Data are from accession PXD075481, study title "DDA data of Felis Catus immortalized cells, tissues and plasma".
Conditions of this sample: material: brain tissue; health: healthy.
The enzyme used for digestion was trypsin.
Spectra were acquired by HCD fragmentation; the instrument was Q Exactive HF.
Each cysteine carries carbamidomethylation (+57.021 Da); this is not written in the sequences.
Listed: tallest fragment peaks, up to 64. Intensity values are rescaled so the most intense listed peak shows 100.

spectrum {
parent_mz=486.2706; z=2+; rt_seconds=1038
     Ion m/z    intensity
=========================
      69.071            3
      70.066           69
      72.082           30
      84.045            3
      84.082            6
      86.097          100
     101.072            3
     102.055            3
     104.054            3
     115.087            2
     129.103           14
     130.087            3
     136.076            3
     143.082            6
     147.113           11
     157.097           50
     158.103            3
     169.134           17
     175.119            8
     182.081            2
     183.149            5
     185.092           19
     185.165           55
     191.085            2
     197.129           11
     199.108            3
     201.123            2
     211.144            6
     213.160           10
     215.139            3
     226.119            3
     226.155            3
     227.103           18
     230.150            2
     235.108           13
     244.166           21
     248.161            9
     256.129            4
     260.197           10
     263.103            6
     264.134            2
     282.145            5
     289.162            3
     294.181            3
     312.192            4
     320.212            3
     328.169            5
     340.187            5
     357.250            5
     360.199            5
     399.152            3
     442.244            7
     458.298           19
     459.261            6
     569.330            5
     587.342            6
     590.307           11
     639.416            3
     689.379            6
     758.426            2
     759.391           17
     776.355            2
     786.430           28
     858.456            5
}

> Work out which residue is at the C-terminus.
K (lysine).

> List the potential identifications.
IVGDEPLTK (almost certain)

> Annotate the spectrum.
86.10: imm. L/I; 70.07: imm. P; 185.17: a(2); 157.10: internal VG; 72.08: imm. V; 458.30: y(4); 227.10: internal EP; 759.39: y(7); 129.10: y(1)-H2O; 197.13: internal LT-H2O; 147.11: y(1); 213.16: b(2); 248.16: y(2); 84.08: imm. K-NH3; 587.34: y(5); 211.14: internal PL; 183.15: internal PL-CO; 569.33: y(5)-H2O; 858.46: y(8); 340.19: internal EPL; 312.19: internal PLT; 399.15: internal GDEP; 130.09: y(1)-NH3; 215.14: internal LT; 102.06: imm. E; 84.05: imm. E-H2O; 199.11: internal EP-CO; 294.18: internal PLT-H2O; 230.15: y(2)-H2O
Likely also present: SPPVMVAGGR/2 at m/z 485.76, with 175.12: y(1); 185.09: b(2); 282.15: b(3); 289.16: y(3); 360.20: y(4); 590.31: y(6); 689.38: y(7); 786.43: y(8)